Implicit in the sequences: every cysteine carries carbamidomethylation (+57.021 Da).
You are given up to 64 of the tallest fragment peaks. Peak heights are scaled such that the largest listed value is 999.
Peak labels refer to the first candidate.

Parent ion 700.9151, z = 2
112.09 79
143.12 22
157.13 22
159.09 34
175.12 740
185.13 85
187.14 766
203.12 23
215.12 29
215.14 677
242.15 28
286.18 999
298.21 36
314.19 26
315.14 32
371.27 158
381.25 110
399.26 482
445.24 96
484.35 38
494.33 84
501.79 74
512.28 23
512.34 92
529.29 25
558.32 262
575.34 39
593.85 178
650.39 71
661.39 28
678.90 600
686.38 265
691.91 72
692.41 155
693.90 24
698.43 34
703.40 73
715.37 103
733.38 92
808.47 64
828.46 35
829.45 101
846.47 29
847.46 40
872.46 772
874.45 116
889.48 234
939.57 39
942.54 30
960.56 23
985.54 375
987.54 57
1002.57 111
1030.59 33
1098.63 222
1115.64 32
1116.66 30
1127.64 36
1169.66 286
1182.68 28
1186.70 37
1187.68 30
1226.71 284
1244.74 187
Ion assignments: {"175.12": "y1", "575.34": "y4", "703.40": "y5", "889.48": "y6", "445.24": "y6²⁺", "1002.57": "y7", "501.79": "y7²⁺", "1115.64": "y8", "558.32": "y8²⁺", "1186.70": "y9", "593.85": "y9²⁺", "650.39": "y10²⁺", "215.14": "b2", "286.18": "b3", "399.26": "b4", "512.34": "b5", "698.43": "b6", "939.57": "b8", "1226.71": "b10", "314.19": "y2-NH3", "686.38": "y5-NH3", "872.46": "y6-NH3", "985.54": "y7-NH3", "1098.63": "y8-NH3", "1169.66": "y9-NH3", "381.25": "b4-H2O", "494.33": "b5-H2O", "808.47": "b7-H2O", "187.14": "a2", "371.27": "a4", "484.35": "a5", "691.91": "prec-H2O²⁺", "692.41": "prec-NH3²⁺", "157.13": "LA-CO internal", "185.13": "LA internal", "242.15": "QL internal", "298.21": "LAL internal", "315.14": "WQ internal", "529.29": "QLMR internal", "112.09": "immonium R-NH3", "159.09": "immonium W"}
Proposed peptides:
* TLALIWQLMRR, 99%
Modifications: none | Chemical formula: C64H109N19O14S | Precursor error: +2.5 ppm | Protein match: Plastin-2 (LCP1, P13796) | Residues: 491-501 | Species: Homo sapiens

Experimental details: The material is from Homo sapiens. Fragmentation | HCD.